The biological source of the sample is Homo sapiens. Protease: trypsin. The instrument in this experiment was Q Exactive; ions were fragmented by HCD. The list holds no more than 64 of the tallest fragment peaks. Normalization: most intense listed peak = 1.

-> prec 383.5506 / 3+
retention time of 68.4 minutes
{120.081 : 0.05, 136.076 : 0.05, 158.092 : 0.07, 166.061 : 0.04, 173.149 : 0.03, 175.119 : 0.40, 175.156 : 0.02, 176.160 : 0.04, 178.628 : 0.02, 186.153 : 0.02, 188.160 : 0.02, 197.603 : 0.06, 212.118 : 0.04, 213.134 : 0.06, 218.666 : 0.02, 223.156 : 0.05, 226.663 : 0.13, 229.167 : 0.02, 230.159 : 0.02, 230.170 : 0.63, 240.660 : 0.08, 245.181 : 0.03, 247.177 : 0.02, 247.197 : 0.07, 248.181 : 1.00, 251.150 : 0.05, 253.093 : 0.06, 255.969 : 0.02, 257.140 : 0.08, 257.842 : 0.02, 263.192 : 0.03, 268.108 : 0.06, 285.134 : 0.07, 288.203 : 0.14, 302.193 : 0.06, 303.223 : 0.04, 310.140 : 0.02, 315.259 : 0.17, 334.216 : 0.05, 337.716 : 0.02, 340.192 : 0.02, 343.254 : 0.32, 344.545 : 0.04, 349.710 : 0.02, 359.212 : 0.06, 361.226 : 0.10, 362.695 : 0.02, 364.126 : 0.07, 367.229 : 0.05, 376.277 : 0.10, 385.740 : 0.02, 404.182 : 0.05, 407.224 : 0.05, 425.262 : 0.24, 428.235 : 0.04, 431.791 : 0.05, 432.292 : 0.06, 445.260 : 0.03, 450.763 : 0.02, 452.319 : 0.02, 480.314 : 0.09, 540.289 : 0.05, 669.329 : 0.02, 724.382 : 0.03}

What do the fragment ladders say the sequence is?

Given a precursor m/z of 383.5506 and a charge of 3+, the neutral mass equals 1147.630 Da.

y series, read from the C-terminus, beginning at water plus a proton (19.018):
y1 175.119: +156.101 = R
y2 288.203: +113.084 = L/I
y3 425.262: +137.059 = H
y4 540.289: +115.027 = D
y5 669.329: +129.040 = E
The gap from the last y ion to the whole peptide (MH+) is 479.31, which corresponds to possibly H + L/I, after taking off the terminal +229.16 (order not shown)

b series from the N-terminal end, starting value H+ (1.007):
b1 343.254: +342.247 = L/I with the terminal +229.16
b2 480.314: +137.060 = H
b4 724.382: +244.068 = possibly D + E (order not shown)
Mass difference, last b ion to MH+ minus H2O: 406.24 = residues left unassigned

For the matched peptide, (tmt)-IHEDHLR, the calculated mass is 1147.630 Da. These steps cannot tell L from I.

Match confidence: 0.99
Peak annotations:
  158.09 y1-NH3
  175.12 y1
  213.13 y3²⁺
  230.17 tag ion
  240.66 b2²⁺
  288.20 y2
  315.26 a1
  343.25 b1
  362.70 b4²⁺
  425.26 y3
  452.32 a2
  480.31 b2
  540.29 y4
  669.33 y5
  724.38 b4